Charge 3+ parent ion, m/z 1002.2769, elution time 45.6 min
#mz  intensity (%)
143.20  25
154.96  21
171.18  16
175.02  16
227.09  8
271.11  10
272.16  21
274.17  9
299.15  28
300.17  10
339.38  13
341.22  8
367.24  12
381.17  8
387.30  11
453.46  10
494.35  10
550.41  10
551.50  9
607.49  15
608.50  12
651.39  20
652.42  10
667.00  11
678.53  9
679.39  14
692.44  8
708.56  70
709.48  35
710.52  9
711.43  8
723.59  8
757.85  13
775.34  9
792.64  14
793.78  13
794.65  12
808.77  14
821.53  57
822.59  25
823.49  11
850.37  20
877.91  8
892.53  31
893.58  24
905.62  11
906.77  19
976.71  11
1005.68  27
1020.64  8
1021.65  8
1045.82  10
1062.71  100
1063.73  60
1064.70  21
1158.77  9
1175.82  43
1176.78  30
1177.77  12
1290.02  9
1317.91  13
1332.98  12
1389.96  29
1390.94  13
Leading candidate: GIQPSPVLLASLGVGLLTLLGLALGTYLVR - 99%
Modifications: none
Chemical formula: C141H242N34O37
Theoretical neutral mass: 3003.8100 Da
Error: -0.4 ppm
Matched intensity: 54%
Observed mass: 3003.809 Da
Order taken from the database: G1-I2, P4-V7, S11-V14, G15-L17, T18-L19, V29-R30
Fragment ions: 274.17: y2 +VR | 387.30: y3 +L | 550.41: y4 +Y | 651.39: y5 +T | 708.56: y6 +G | 821.53: y7 +L | 892.53: y8 +A | 1005.68: y9 +L | 1062.71: y10 +G | 1175.82: y11 +L | 1389.96: y13 +TL | 171.18: b2 +GI | 299.15: b3 +Q | 679.39: b7 | 792.64: b8 +L | 905.62: b9 +L | 976.71: b10 +A | 1332.98: b14 | 143.20: a2 | 808.77: y15++ or b17++ | 1158.77: b12-H2O or y11-NH3 | 652.42: y5 iso1 | 709.48: y6 iso1 | 822.59: y7 iso1 | 1390.94: y13 iso1

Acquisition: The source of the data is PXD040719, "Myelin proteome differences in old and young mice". Sample source (organism): Mus musculus. Experimental condition: strain: C57BL/6J; material: sciatic nerve myelin fraction (pooled nerves); extract: myelin isolated by sucrose gradient ultracentrifugation. Protein digestion was performed with trypsin. The fragmentation method was HCD, and the measurements were made on Orbitrap Fusion Lumos. Low-resolution MS/MS; allow 0.5 m/z on fragment masses.